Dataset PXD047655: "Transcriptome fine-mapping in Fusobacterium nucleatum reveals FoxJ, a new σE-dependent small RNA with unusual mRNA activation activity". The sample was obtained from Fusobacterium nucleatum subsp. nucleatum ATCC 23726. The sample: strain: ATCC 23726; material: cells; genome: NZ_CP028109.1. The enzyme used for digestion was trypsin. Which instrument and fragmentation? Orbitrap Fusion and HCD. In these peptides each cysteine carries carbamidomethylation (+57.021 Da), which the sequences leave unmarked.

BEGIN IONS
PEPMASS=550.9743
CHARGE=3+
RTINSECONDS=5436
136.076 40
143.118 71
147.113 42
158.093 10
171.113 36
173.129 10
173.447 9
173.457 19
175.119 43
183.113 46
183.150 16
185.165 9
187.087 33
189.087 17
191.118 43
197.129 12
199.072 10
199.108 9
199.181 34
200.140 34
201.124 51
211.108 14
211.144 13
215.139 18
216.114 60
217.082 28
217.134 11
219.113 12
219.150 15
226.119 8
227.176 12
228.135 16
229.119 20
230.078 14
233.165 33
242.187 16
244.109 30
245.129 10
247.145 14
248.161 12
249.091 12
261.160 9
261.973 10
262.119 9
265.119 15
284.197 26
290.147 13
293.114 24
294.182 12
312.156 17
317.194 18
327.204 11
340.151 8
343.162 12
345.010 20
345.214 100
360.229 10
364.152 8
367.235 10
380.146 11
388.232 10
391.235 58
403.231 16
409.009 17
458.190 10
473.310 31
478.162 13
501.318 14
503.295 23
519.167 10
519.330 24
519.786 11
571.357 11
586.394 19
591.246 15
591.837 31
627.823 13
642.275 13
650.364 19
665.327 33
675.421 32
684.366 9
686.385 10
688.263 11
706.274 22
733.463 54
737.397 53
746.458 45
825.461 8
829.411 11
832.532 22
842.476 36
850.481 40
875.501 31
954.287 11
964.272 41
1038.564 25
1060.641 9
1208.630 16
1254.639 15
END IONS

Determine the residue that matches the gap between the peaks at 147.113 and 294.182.
The residue mass of phenylalanine (F) is 147.068, which matches the gap of 147.069.

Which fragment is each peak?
{"y1 +K": 147.113, "y2 +F": 294.182, "y3 +P": 391.235, "y4 +K": 519.330, "y6 +GV": 675.421, "y7 +A": 746.458, "y8 +E": 875.501, "y9 +Y": 1038.564, "y9 2+": 519.786, "y11 +SE": 1254.639, "y11 2+": 627.823, "y12 2+ +L": 684.366, "b2 +GL": 171.113, "b3 +I": 284.197, "y4-H2O": 501.318, "a2": 143.118, "internal-AGV": 228.135, "internal-YEA": 364.152, "internal-SEY": 380.146, "Y immonium": 136.076}

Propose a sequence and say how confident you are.
GLILSEYEAGVKPFK
Conf.: 99%
Probable co-eluting peptide: M(+15.99)TDNIDIVFLKPTK, charge 3, m/z 550.96; its peaks: y2 248.161, b2 249.091, y3 345.214, y4 473.310, b4 478.162, y5 586.394, b5 591.246, b6 706.274, y6 733.463, y7 832.532, y9 1060.641